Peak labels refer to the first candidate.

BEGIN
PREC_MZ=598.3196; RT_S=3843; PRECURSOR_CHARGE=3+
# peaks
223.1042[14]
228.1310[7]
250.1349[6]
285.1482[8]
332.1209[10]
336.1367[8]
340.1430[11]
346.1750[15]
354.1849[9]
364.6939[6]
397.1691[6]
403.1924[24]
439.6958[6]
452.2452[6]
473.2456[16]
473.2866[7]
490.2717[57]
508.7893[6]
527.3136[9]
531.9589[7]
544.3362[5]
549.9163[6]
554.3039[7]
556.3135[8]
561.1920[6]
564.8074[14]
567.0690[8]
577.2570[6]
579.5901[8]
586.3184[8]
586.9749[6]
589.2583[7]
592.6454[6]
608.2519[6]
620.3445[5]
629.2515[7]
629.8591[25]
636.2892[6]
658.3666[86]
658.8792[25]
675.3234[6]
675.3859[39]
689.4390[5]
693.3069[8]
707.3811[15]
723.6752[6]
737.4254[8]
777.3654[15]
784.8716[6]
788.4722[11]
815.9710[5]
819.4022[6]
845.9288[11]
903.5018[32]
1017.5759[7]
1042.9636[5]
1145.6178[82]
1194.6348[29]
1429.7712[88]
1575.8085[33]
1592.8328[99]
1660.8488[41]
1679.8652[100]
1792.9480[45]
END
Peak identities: y(4) (490.2717), y(6) (675.3859), y(7) (788.4722), y(8) (903.5018), y(8)(2+) (452.2452), y(9)(2+) (508.7893), y(10) (1145.6178), y(11)(2+) (629.8591), y(12)(2+) (658.3666), y(13) (1429.7712), y(14) (1592.8328), y(15) (1679.8652), b(7) (777.3654), y(4)-NH3 (473.2456), y(10)-NH3(2+) (564.8074), y(14)-NH3 (1575.8085), b(3)-H2O (346.1750), precursor-NH3(3+) (592.6454), precursor (1792.9480)
Call: ISYNGIEIDLGKPFAR - very high, 99%
Precursor error: -8.3 ppm; Intensity explained: 65%; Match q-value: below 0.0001; Neutral mass: 1791.937 Da; Residues whose order the peaks leave open: G11-K12, P13-R16

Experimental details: Enzymatic digestion was performed using trypsin.